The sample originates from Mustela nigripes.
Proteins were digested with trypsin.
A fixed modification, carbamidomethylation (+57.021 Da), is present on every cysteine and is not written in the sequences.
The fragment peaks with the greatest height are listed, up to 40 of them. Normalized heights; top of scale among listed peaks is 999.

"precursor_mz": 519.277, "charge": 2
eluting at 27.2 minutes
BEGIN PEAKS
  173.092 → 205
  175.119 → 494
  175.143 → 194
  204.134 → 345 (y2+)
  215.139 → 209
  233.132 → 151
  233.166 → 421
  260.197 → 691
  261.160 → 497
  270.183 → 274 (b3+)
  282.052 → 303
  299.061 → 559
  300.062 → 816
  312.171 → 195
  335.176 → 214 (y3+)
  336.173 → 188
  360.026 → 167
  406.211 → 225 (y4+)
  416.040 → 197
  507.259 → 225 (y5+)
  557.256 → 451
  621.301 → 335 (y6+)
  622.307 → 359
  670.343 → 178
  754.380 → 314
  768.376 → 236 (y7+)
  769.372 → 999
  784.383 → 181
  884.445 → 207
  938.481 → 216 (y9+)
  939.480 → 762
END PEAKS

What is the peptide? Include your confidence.
VGLFNTAMGK, probability 99%

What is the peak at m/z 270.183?
The peak at m/z 270.183 is assigned to b3+, which represents the first 3 residues (VGL), charge 1+.